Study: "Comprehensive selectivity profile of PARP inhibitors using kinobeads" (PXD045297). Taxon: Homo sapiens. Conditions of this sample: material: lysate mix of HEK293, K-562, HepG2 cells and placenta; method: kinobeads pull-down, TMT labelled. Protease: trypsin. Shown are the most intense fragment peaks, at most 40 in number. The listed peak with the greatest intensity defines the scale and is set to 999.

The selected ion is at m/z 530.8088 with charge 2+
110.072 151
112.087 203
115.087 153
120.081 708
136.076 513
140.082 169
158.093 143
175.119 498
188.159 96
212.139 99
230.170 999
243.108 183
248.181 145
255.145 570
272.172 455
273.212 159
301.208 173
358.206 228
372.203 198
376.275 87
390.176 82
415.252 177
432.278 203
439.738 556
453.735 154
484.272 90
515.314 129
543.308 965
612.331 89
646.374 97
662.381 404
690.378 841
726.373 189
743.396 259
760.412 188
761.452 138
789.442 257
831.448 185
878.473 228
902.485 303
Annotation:
175.119 y1
272.172 y2
646.374 y5
760.412 y6
301.208 b1
415.252 b2
543.308 b3
690.378 b4
789.442 b5
158.093 y1-NH3
255.145 y2-NH3
273.212 a1
515.314 a3
662.381 a4
761.452 a5
243.108 int NQ
390.176 int NQF
112.087 immonium R-NH3
120.081 immonium F
230.170 cleaved tag
Proposed peptide: (tmt)-ANQFVPR [99%]
Mods: a TMT 6/10/11-plex tag on the N-terminus; Error: +0.2 ppm; Matched intensity: 64%; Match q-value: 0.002; From protein: Casein kinase II subunit beta (CSNK2B, P67870); Neutral mass: 1059.603 Da; Termini: one end was not made by the enzyme